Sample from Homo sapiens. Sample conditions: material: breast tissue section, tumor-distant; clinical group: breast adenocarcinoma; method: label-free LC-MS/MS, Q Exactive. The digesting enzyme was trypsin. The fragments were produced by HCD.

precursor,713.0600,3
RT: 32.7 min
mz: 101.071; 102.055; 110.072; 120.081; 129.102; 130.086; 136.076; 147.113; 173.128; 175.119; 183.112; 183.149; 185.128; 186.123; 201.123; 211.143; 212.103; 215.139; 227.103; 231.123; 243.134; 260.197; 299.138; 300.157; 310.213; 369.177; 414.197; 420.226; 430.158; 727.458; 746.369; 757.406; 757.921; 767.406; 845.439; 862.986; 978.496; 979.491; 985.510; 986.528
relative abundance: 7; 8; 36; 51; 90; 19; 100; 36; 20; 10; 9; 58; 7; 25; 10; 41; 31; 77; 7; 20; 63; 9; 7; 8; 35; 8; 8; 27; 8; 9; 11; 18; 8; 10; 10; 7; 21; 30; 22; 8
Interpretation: LEGNPIVLGKHPNSFIC(cam)LK with an M+1 precursor
Chance of being right: 0.85
Other contenders: another sequence or form - 0.15
PTMs: carbamidomethylation on C17; Elemental formula: C97H158N26O26S; Calculated mass: 2135.1561 Da; Intensity explained: 54%
Ion assignments:
m/z 102.055: immonium E
m/z 110.072: immonium H
m/z 120.081: immonium F
m/z 129.102: y1-H2O+
m/z 130.086: y1-NH3+
m/z 147.113: y1+
m/z 215.139: a2+
m/z 243.134: b2+
m/z 260.197: y2+
m/z 300.157: b3+
m/z 310.213: internal PIV
m/z 414.197: b4+
m/z 420.226: y3+
m/z 767.406: y6+
m/z 978.496: y8+
m/z 979.491: y8+ isotope
m/z 986.528: b18-H2O++